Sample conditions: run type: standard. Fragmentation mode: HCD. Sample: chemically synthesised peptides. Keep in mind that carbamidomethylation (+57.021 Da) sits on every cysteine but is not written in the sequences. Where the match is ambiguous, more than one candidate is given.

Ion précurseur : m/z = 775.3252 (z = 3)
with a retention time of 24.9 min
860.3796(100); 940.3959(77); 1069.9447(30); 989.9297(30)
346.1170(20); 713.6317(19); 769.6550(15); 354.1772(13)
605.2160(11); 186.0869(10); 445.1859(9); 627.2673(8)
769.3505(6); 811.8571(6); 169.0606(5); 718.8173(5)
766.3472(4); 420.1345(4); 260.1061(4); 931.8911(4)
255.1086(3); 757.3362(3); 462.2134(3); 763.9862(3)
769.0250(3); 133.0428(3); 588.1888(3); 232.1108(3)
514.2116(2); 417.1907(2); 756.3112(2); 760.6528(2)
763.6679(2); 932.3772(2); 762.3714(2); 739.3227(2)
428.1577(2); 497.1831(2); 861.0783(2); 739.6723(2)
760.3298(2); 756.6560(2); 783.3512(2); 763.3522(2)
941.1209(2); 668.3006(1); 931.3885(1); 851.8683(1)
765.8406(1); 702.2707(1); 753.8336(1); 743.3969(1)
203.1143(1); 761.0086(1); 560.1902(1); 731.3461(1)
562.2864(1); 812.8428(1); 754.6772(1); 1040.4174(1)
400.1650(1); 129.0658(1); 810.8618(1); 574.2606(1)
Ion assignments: Imm-C(cam) 133.0428; b2-NH3 169.0606; b2 186.0869; internal CV-CO 232.1108; internal CV 260.1061; b3 346.1170; a4 417.1907; internal CVC 420.1345; b4-NH3 428.1577; b4 445.1859; y4 562.2864; b5-NH3 588.1888; b5 605.2160; y11^2+ 668.3006; b6 702.2707; y18^3+ 713.6317; y12^2+ 718.8173; y6 762.3714; precursor-NH3^3+ 769.6550; y13^2+ 783.3512; y14^2+ 811.8571; y15-NH3^2+ 851.8683; y15^2+ 860.3796; y16-H2O^2+ 931.3885; y16-NH3^2+ 931.8911; y16^2+ 940.3959; y17^2+ 989.9297; y18^2+ 1069.9447
Suggested sequence: GQCVCPGETNACLDAERACR (prob. 0.99)
Mods: only the fixed ones | Calculated monoisotopic mass: 2322.9562 Da | Error: -1.0 ppm | Share of listed intensity explained: 81% | Bond coverage: 10 of 19 | Order not shown by the fragments: G1-Q2, N10-D14, A15-E16, R17-R20